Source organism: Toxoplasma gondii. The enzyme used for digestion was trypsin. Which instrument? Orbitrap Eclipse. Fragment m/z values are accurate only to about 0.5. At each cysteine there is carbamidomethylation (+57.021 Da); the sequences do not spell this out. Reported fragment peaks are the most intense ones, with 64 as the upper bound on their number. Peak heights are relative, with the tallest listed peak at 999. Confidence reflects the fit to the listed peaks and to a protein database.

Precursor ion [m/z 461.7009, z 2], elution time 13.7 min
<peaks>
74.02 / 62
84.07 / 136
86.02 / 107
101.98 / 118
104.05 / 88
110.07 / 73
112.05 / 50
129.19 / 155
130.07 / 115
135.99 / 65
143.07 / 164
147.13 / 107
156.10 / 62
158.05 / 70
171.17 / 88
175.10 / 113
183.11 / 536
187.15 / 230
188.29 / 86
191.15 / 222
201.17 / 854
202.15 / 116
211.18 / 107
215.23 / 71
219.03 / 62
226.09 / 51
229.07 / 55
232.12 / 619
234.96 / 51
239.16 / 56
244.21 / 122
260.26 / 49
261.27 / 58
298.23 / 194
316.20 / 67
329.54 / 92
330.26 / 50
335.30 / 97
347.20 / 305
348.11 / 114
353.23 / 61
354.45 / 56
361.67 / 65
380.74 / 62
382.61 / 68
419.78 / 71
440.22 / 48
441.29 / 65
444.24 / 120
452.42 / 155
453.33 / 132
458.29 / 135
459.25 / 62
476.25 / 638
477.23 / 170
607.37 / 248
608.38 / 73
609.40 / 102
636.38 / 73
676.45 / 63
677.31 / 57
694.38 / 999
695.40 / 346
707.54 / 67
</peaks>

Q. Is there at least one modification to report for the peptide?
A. No modification to report.

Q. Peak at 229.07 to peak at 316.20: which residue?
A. The observed gap, 87.13, agrees with the residue mass of serine (S), 87.03.

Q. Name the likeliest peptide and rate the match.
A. EVSMEDGR
Confidence: 99%
Lower-ranked matches: none in contention

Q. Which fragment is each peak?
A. 175.10 y(1), 232.12 y(2), 347.20 y(3), 476.25 y(4), 607.37 y(5), 694.38 y(6), 229.07 b(2), 316.20 b(3), 158.05 y(1)-NH3, 215.23 y(2)-NH3, 330.26 y(3)-NH3, 211.18 b(2)-H2O, 298.23 b(3)-H2O, 201.17 a(2), 104.05 M immonium, 477.23 y(4) isotope, 608.38 y(5) isotope, 695.40 y(6) isotope

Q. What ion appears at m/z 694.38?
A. The peak at m/z 694.38 comes from y(6), that is, the last 6 residues (SMEDGR), charge 1+.

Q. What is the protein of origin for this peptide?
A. Uncharacterized protein (TGME49_268830, S8F0X4), residues 466 to 473.

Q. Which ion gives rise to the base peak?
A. The peak at m/z 694.38 is y(6): the last 6 residues (SMEDGR), charge 1+.